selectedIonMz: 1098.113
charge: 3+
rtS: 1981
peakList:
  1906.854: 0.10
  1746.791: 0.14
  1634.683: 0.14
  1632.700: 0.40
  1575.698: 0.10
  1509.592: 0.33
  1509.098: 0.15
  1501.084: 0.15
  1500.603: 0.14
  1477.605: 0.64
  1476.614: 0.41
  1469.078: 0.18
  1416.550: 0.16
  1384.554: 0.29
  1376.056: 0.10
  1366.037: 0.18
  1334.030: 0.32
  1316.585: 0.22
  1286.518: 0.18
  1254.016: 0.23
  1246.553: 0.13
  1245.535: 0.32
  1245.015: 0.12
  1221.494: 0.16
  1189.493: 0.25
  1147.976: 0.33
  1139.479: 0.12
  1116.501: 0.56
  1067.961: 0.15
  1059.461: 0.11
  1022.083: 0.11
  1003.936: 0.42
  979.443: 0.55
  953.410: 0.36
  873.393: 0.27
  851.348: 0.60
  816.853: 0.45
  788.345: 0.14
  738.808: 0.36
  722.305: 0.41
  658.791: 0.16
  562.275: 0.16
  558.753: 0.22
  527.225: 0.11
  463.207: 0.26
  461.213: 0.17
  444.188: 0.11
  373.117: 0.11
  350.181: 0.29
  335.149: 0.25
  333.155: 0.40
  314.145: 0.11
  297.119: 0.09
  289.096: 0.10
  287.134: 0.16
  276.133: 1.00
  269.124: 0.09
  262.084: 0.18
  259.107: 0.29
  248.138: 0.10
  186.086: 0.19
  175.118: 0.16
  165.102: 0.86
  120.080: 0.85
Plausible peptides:
1. FQGQTC[+57.0215]EM[+15.9949]C[+57.0215]QTC[+57.0215]LGVC[+57.0215]AEHKEC[+57.0215]VQC[+57.0215]R: 99%
Modifications: carbamidomethylation on C6, oxidation on M8, carbamidomethylation on C9, carbamidomethylation on C12, carbamidomethylation on C16, carbamidomethylation on C22 and carbamidomethylation on C25 | Elemental formula: C128H206N42O46S7 | Calculated mass: 3291.3116 Da | Explained intensity: 72% | From protein: Integrin beta-1 (ITGB1, P05556) | Position in protein: 625-650 | Taxon: Homo sapiens
Annotation:
- immonium F, 120.08
- y(1), 175.12
- internal QG, 186.09
- a(2), 248.14
- b(2)-17, 259.11
- internal TC[+57.0215], 262.08
- internal GQT-18, 269.12
- b(2), 276.13
- internal GQT, 287.13
- internal C[+57.0215]Q, 289.10
- internal QGQ, 314.15
- b(3), 333.16
- y(2), 335.15
- b(4)-17, 444.19
- b(4), 461.21
- y(3), 463.21
- y(8)^2, 558.75
- y(4), 562.28
- y(10)^2, 658.79
- y(11)^2, 738.81
- y(12)^2, 788.35
- y(13)^2, 816.85
- y(14)^2, 873.39
- y(15)^2, 953.41
- y(7), 979.44
- y(16)^2, 1003.94
- y(17)-17^2, 1059.46
- y(17)^2, 1067.96
- y(8), 1116.50
- y(18)-17^2, 1139.48
- y(18)^2, 1147.98
- b(20)^2, 1221.49
- y(9), 1245.54
- y(10), 1316.59
- b(22)^2, 1366.04
- y(22)-64^2, 1384.55
- y(22)^2, 1416.55
- y(11), 1476.61
- y(11) iso1, 1477.61
- y(24)^2, 1509.10
- y(24)^2 iso1, 1509.59
- y(12), 1575.70
- y(13), 1632.70

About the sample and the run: Source species: Homo sapiens. Sample conditions: clinical group: histologically normal; time: fetal; material: heart; extract: basic reversed-phase peptide fractionation; method: basic reversed-phase fractionation, LTQ Orbitrap Elite; fraction: 25. Enzyme used for proteolysis: trypsin. The fragments were produced by HCD.